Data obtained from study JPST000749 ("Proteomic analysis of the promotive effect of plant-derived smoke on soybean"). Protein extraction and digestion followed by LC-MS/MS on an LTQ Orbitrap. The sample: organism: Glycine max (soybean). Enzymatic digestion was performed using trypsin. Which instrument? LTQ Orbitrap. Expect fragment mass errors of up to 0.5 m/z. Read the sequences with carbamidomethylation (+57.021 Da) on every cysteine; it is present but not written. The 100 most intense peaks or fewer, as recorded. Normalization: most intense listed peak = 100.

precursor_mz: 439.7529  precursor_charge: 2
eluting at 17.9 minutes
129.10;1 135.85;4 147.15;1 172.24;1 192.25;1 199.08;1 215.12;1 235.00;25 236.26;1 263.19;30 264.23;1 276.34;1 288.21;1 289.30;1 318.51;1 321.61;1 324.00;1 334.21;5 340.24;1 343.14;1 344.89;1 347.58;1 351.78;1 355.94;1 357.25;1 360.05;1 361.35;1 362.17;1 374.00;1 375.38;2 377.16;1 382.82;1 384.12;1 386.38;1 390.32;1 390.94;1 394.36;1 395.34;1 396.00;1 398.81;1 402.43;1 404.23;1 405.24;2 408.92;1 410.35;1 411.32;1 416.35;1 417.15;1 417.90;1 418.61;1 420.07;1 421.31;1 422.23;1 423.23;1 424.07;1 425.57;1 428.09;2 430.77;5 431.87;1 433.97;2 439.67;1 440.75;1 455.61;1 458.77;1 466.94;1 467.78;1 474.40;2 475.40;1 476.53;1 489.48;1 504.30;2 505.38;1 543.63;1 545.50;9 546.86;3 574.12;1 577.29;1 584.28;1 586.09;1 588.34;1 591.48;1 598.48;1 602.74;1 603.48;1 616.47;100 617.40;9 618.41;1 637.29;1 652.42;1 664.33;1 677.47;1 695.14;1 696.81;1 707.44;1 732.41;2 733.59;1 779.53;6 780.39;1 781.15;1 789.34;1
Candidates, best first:
1. VYAAVVEK [0.99]
Chemical formula: C41H67N9O12; Monoisotopic mass: 877.4909 Da; Cleavages seen: 4 of 7; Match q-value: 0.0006
Peak labels:
235.00  a2
263.19  b2
334.21  b3
430.77  parent-H2O 2+
504.30  b5
505.38  b5 13C
545.50  y5
616.47  y6
617.40  y6 13C
779.53  y7
780.39  y7 13C